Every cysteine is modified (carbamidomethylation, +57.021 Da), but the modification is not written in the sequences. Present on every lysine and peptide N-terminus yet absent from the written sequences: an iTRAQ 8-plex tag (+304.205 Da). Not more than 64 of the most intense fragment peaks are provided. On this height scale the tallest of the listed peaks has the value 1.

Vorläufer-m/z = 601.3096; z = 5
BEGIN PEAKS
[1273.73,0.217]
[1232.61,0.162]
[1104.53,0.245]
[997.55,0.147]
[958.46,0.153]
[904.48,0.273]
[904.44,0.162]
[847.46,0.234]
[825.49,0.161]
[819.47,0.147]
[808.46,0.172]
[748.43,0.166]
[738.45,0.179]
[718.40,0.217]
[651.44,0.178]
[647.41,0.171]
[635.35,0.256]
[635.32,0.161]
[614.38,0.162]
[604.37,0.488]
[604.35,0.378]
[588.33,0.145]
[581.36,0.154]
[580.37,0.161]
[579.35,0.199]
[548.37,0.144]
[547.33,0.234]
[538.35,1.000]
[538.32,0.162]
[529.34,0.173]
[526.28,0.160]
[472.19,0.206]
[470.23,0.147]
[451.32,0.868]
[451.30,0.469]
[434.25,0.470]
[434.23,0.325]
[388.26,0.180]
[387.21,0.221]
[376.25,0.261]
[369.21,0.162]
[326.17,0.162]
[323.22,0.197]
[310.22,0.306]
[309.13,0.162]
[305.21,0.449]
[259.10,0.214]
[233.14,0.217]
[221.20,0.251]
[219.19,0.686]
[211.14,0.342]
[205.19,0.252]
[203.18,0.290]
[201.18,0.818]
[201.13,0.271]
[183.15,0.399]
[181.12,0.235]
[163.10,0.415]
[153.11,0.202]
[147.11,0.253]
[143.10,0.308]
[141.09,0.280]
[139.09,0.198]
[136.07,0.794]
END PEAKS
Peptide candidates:
#1 ELGNEGAEQYDPLVVTSASSLSK (confident)
Mods: only the fixed ones
Molecular formula: C116[13C]14H212N32[15N]2O46
Calculated mass: 3001.5705 Da
Precursor error: -19.6 ppm
Taxon: Arachis hypogaea
Explained peaks: immonium Y = 136.07 | tag ion = 305.21 | int. DPL = 326.17 | b1 = 434.25 | y1 = 451.32 | b2-H2O = 529.34 | y2 = 538.35 | b2 = 547.33 | b3 = 604.35 | y3 = 651.44 | b4 = 718.40 | y4 = 738.45 | y5-NH3 = 808.46 | y5 = 825.49 | b5 = 847.46 | b6 = 904.48 | b7-NH3 = 958.46 | b8 = 1104.53 | b9 = 1232.61

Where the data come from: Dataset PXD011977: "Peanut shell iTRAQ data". Sample organism: Arachis hypogaea. Sample conditions: run type: fraction series; material: shell; extract: high-pH reversed-phase peptide fraction; itraq channels: mixed treatment conditions. The digesting enzyme was trypsin. These spectra were measured on TripleTOF 5600.